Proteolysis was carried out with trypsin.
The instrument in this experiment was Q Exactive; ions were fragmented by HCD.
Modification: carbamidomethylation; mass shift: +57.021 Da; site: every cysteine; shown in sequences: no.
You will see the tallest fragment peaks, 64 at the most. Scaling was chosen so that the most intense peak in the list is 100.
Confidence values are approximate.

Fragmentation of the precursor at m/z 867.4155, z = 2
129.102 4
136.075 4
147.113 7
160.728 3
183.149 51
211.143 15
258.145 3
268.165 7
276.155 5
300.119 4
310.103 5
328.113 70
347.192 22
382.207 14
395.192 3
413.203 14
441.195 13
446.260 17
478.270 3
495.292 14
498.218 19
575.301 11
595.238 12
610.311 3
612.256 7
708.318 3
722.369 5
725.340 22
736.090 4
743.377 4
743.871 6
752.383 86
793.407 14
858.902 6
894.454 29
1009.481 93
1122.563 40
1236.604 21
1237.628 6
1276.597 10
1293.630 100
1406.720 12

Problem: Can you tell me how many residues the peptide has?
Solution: 16 residues.

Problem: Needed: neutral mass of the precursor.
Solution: First m/z − 1.00728, then × 2: 1732.816 Da.

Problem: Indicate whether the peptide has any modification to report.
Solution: Yes, this peptide carries deamidation on N8.

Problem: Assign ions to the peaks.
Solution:
ion	m/z
y1-H2O	129.102
y1	147.113
internal PI-CO	183.149
internal PI	211.143
y2-H2O	258.145
internal PIG	268.165
y2	276.155
a3	300.119
b3-H2O	310.103
b3	328.113
y3	347.192
internal PIGN	382.207
a4	413.203
b4	441.195
y4	446.260
internal PIGNL	495.292
b5	498.218
y5	575.301
b6-NH3	595.238
b6	612.256
b7-NH3	708.318
y6	722.369
b7	725.340
y14-H2O(2+)	743.377
y14-NH3(2+)	743.871
y14(2+)	752.383
y7	793.407
prec-NH3(2+)	858.902
y8	894.454
y9	1009.481
y10	1122.563
y11	1236.604
y12-NH3	1276.597
y12	1293.630
y13	1406.720

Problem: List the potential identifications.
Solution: DDPIGNLN[+0.9840]TAFEVAEK, high, 99%

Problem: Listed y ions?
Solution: y1, y2, y3, y4, y5, y6, y7, y8, y9, y10, y11, y12, y13 and y14.

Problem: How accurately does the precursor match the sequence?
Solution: Taking 867.4151 as the calculated m/z, the error equals +0.5 ppm.

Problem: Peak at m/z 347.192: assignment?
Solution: m/z 347.192 is y3: the last 3 residues (AEK), charge 1+.